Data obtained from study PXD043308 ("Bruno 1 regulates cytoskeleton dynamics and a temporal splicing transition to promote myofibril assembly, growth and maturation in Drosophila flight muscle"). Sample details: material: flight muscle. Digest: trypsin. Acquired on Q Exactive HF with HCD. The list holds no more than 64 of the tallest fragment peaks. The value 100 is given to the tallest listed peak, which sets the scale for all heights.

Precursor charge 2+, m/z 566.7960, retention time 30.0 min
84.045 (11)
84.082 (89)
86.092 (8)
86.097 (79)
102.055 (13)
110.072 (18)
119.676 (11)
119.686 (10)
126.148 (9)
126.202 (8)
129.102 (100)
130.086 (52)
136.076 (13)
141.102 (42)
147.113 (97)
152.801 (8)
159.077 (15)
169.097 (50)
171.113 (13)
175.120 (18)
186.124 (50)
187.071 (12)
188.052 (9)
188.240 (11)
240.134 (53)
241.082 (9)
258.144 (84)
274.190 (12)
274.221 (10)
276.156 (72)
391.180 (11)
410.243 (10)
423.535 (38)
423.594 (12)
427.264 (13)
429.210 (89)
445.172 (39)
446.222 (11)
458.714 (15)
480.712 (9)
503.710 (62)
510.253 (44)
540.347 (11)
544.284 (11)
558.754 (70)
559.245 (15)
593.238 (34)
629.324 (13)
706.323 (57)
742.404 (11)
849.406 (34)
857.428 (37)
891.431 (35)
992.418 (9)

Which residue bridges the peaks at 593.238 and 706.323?
The gap equals 113.085 and corresponds to leucine or isoleucine (L/I), which has a residue mass of 113.084.

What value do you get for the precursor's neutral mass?
A neutral mass of 1131.577 Da follows from (m/z − 1.00728) × 2.

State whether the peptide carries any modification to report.
Yes. Reportable: carbamidomethylation on K4.

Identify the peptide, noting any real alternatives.
- LGAK(cam)LSDDEK (prob. 90%)

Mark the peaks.
immonium E-H2O = 84.045, immonium K-NH3 = 84.082, immonium L/I = 86.097, immonium E = 102.055, y1-H2O = 129.102, y1-NH3 = 130.086, y1 = 147.113, b2 = 171.113, y2-H2O = 258.144, y2 = 276.156, y3 = 391.180, b4-NH3 = 410.243, b4 = 427.264, y7(2+) = 446.222, y9(2+) = 510.253, b5 = 540.347, y5 = 593.238, y6 = 706.323, b7 = 742.404, b8 = 857.428, y7 = 891.431